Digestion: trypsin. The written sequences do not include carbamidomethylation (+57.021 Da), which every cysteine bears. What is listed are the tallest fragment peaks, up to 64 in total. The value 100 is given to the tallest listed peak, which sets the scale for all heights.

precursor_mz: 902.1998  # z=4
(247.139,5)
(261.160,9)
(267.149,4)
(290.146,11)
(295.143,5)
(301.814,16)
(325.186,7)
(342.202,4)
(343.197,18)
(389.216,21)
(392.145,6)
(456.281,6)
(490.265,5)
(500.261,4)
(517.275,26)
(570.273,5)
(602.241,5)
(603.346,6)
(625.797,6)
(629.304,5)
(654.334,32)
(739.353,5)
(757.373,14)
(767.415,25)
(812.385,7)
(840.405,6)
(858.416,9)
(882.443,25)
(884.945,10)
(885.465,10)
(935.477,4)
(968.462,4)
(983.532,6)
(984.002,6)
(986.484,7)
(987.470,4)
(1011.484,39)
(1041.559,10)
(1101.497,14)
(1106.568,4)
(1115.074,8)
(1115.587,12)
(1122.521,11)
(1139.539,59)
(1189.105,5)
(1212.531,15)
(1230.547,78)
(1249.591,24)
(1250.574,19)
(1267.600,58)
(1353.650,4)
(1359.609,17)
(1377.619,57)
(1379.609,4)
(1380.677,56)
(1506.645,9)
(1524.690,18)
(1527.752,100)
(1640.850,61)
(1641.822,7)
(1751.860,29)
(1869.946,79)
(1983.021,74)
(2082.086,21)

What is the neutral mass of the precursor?
That works out to 3604.770 Da: (m/z − 1.00728) × 4.

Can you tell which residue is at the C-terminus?
Arginine [R].

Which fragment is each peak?
261.160 is int. LF, 267.149 is int. FF-CO, 290.146 is y2+, 295.143 is int. FF, 325.186 is int. LTQ-H2O, 342.202 is b3+, 343.197 is int. LTQ, 389.216 is y3+, 392.145 is int. DEF, 456.281 is int. LTQL, 490.265 is int. TQLF, 517.275 is y4+, 570.273 is y9++, 625.797 is y10-NH3++, 629.304 is b6+, 654.334 is y5+, 739.353 is b7-H2O+, 757.373 is b7+, 767.415 is y6+, 840.405 is b8-H2O+, 858.416 is b8+, 882.443 is y7+, 884.945 is y14++, 935.477 is y15++, 968.462 is b9-H2O+, 986.484 is b9+, 1011.484 is y8+, 1041.559 is y17++, 1101.497 is b10+, 1106.568 is y18-NH3++, 1115.074 is y18++, 1122.521 is y9-NH3+, 1139.539 is y9+, 1212.531 is b11-H2O+, 1230.547 is b11+, 1249.591 is y10-H2O+, 1250.574 is y10-NH3+, 1267.600 is y10+, 1359.609 is b12-H2O+, 1377.619 is b12+, 1380.677 is y11+, 1506.645 is b13-H2O+, 1524.690 is b13+, 1527.752 is y12+, 1640.850 is y13+, 1751.860 is y14-NH3+, 1869.946 is y15+, 1983.021 is y16+, 2082.086 is y17+

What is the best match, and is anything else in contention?
VLEGTEQTQDEFFVLTQLFLQQEDLHQVDR (prob. 99%)

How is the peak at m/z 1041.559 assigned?
The identity of the m/z 1041.559 peak is y17++: the last 17 residues (VLTQLFLQQEDLHQVDR), charge 2+.

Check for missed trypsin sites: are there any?
None were missed.

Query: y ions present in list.
y2, y3, y4, y5, y6, y7, y8, y9, y10, y11, y12, y13, y14, y15, y16, y17 and y18.